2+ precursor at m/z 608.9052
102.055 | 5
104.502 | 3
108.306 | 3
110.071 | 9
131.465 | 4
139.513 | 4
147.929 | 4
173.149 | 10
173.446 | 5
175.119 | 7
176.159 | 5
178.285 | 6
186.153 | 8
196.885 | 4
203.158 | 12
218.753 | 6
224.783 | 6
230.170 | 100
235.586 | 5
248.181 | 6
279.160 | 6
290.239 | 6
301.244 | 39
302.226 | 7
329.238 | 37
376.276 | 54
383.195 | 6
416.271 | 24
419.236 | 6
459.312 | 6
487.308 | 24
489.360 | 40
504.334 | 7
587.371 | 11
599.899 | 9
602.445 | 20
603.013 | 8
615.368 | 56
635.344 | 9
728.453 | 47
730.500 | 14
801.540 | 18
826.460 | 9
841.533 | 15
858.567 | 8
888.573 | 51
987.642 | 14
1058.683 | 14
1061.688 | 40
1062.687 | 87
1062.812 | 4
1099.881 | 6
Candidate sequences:
1) (tmt)-VSAQILK(tmt)	confident, 99%
Formula: C50[13C]8H103N11[15N]2O14; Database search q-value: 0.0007; Protein: Protein diaphanous homolog 2 (DIAPH2, A0A8I3Q012); Location: 919-925; Order taken from the database: none
Fragment ions: cleaved tag = 230.170; a1 = 301.244; b1 = 329.238; y1 = 376.276; b2 = 416.271; a3 = 459.312; b3 = 487.308; y2 = 489.360; a4 = 587.371; precursor-H2O²⁺ = 599.899; y3 = 602.445; b4 = 615.368; b5 = 728.453; y4 = 730.500; y5 = 801.540; b6 = 841.533; y6 = 888.573

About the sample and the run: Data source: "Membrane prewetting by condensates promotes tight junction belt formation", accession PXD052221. The sample analysed here came from Canis lupus familiaris. Sample conditions: strain: MDCK-II. Digestion of the proteins employed trypsin. Data were collected on Orbitrap Fusion Lumos.